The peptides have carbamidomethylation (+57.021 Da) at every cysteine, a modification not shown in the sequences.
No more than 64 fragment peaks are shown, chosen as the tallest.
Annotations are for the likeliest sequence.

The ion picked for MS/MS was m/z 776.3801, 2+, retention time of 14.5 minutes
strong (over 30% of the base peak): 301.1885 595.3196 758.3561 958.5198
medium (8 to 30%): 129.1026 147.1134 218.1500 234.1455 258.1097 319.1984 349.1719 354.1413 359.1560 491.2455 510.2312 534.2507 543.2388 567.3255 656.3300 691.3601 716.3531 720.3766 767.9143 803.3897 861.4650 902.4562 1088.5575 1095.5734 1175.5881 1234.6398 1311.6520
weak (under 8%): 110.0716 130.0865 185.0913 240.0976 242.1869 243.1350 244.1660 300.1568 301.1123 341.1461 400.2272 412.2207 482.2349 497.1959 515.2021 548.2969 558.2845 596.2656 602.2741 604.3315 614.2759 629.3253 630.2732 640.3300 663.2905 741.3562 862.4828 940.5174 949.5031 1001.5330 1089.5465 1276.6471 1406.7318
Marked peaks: 147.1134 (y_1 +K), 301.1885 (y_3 +PG), 558.2845 (y_5 +EQ), 629.3253 (y_6 +A), 716.3531 (y_7 +S), 803.3897 (y_8 +S), 902.4562 (y_9 +V), 1001.5330 (y_10 +V), 1088.5575 (y_11 +S), 1175.5881 (y_12 +S), 1276.6471 (y_13 +T), 129.1026 (y_1-18), 130.0865 (y_1-17), 412.2207 (y_4-17), 258.1097 (b_3-18), 359.1560 (b_4-18)
Hits:
#1 SSTTSSVVSSAEQPGK, probability 99%
PTMs: none | Theoretical neutral mass: 1550.7424 Da | Intensity explained: 27% | Organism: Bos taurus

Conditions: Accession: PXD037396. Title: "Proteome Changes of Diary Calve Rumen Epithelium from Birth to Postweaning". The sample was obtained from Bos taurus. Conditions of this sample: strain: Holstein; material: rumen epithelium. Peptides were generated by digestion with trypsin. These are HCD spectra acquired on Q Exactive HF.